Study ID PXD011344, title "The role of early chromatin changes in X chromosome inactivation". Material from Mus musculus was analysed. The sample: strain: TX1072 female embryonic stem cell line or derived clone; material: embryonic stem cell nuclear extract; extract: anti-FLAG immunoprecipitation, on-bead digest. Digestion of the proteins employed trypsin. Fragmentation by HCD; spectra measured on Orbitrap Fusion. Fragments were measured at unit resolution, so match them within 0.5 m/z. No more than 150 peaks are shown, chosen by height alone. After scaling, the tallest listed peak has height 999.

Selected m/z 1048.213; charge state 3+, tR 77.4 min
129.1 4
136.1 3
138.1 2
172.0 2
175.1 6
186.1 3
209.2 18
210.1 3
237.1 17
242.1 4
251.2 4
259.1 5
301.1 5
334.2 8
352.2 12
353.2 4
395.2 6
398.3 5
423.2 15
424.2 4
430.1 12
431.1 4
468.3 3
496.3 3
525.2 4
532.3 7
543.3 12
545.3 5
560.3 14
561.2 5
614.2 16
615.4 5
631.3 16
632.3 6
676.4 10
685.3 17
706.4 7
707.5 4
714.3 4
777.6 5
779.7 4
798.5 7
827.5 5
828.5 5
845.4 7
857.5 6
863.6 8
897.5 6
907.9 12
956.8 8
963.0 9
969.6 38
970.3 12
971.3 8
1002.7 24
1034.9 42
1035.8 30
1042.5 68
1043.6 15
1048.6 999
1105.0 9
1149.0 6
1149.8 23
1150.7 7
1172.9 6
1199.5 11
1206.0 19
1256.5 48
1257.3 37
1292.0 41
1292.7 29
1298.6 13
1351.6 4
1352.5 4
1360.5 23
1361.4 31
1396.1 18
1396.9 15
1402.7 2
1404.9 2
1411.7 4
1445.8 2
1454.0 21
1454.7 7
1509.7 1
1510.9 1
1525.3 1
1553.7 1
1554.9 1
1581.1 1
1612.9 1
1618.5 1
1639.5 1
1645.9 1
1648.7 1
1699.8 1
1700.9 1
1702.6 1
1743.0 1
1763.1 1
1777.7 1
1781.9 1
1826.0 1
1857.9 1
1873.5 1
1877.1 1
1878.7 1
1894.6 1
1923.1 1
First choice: HVDAHATLNDGVVVQVMGLLSNNNQ[+0.9840]ALRR (0.20) / HVDAHATLNDGVVVQVMGLLSNNN[+0.9840]QALRR (0.20) / HVDAHATLNDGVVVQ[+0.9840]VMGLLSNNNQALRR (0.20) / HVDAHATLNDGVVVQVMGLLSNN[+0.9840]NQALRR (0.15) / none of these (0.25)
The site of the modification is ambiguous.
Precursor neutral mass: 3141.617 Da
Fragment ions (top candidate): [(1042.5, "p-H2O^3"), (1256.5, "y23^2"), (1034.9, "y19^2"), (1292.0, "y24^2"), (1002.7, "y28^3"), (1149.8, "y21^2"), (1360.5, "y25^2"), (1454.0, "y27^2"), (1206.0, "y22^2"), (209.2, "a2"), (1396.1, "y26^2"), (237.1, "b2"), (631.3, "b6"), (423.2, "b4"), (560.3, "b5"), (352.2, "b3"), (334.2, "b3-H2O"), (956.8, "y17^2"), (845.4, "b8"), (532.3, "a5"), (632.3, "b6 isotope"), (395.2, "a4"), (175.1, "y1"), (561.2, "b5 isotope"), (827.5, "b8-H2O"), (714.3, "b7-H2O"), (1351.6, "y25-H2O^2"), (353.2, "b3 isotope"), (424.2, "b4 isotope"), (1411.7, "b14-NH3")]